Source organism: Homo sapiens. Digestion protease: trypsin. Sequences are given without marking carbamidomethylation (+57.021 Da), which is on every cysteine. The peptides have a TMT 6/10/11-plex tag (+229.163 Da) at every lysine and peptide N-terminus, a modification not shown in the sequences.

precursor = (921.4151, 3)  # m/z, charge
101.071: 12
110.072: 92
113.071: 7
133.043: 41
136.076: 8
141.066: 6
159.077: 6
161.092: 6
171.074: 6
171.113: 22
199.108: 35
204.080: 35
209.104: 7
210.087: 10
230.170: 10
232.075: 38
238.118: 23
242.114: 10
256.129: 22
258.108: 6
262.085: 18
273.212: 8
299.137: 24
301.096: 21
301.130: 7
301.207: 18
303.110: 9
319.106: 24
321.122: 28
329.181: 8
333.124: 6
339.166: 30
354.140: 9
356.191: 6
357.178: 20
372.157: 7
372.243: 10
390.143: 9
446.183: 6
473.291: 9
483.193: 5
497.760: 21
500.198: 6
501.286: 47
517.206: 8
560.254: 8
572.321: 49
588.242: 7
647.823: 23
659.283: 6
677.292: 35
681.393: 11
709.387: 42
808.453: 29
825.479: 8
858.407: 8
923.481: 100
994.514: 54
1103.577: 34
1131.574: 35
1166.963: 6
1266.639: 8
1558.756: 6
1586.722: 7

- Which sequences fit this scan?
  AAEAHVDAHYYEQNEQPTGTCAA (99%)

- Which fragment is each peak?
  101.07 (imm Q) | 110.07 (imm H) | 133.04 (imm C(cam)) | 136.08 (imm Y) | 141.07 (internal TG-H2O) | 159.08 (internal TG) | 161.09 (y2) | 171.11 (internal PT-CO) | 199.11 (internal PT) | 204.08 (internal CA-CO) | 209.10 (internal AH) | 230.17 (intact tag) | 232.08 (internal CA) | 238.12 (internal PTG-H2O) | 256.13 (internal PTG) | 258.11 (internal EQ) | 262.09 (internal TC) | 273.21 (a1) | 301.10 (internal GTC-H2O) | 301.13 (internal HY) | 301.21 (b1) | 303.11 (y3-H2O) | 319.11 (internal GTC) | 321.12 (y3) | 333.12 (internal TCA) | 357.18 (internal PTGT) | 372.24 (b2) | 390.14 (internal GTCA) | 473.29 (a3) | 497.76 (b8(2+)) | 501.29 (b3) | 517.21 (internal PTGTC) | 572.32 (b4) | 588.24 (internal PTGTCA) | 647.82 (b10(2+)) | 659.28 (y7-H2O) | 677.29 (y7) | 709.39 (b5) | 808.45 (b6) | 923.48 (b7) | 994.51 (b8) | 1103.58 (a9) | 1131.57 (b9)

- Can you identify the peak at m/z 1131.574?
  Identity of m/z 1131.574: b9 - the first 9 residues (AAEAHVDAH), charge 1+.

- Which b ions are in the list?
  b1, b2, b3, b4, b5, b6, b7, b8, b9 and b10.